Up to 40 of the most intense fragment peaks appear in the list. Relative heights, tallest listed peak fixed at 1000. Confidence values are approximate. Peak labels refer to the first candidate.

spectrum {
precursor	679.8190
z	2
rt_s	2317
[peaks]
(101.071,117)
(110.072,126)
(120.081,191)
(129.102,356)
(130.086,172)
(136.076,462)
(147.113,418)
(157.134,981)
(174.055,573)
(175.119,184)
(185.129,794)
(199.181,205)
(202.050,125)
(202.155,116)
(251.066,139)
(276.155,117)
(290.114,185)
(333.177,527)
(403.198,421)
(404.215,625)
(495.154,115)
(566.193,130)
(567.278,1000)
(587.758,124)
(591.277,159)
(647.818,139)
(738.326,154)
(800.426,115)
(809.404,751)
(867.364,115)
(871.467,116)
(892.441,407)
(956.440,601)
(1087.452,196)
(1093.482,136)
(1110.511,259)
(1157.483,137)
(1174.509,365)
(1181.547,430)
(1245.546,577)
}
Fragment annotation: 129.102 = y1-H2O; 130.086 = y1-NH3; 136.076 = imm. Y; 147.113 = y1; 157.134 = a2; 185.129 = b2; 276.155 = y2; 290.114 = internal AW[Dioxidation]; 333.177 = y3; 403.198 = b3; 404.215 = y4; 495.154 = internal W[Dioxidation]M[Oxidation]E; 566.193 = internal AW[Dioxidation]M[Oxidation]E; 567.278 = y5; 587.758 = y9^2; 647.818 = parent-CH4SO^2; 809.404 = y7; 892.441 = y8-CH4SO; 956.440 = y8; 1110.511 = y9-CH4SO; 1157.483 = y9-NH3; 1174.509 = y9; 1181.547 = y10-CH4SO; 1245.546 = y10
Best candidate: IAW[Dioxidation]M[Oxidation]EIYAGEK - high
Mods: dioxidation on W3 and oxidation on M4; Chemical formula: C61H91N13O20S; Intensity explained: 78%; Source protein: Isocitrate dehydrogenase [NADP] (icd1, Q0K790); Species: Cupriavidus necator

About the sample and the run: The sample analysed here came from Cupriavidus necator H16. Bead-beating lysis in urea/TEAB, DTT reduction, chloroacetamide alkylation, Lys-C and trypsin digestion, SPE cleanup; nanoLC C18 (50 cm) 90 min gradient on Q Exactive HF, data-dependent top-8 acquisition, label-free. Sample details: strain: H16 (DSM 428); genome: GCA_000009285.2; material: whole cells; setting: chemostat steady state; medium: minimal medium, ammonium limitation (fructose carbon source); dilution rate: 0.20 per hour. Enzyme used for proteolysis: trypsin. Instrument: Q Exactive HF; fragmentation: HCD.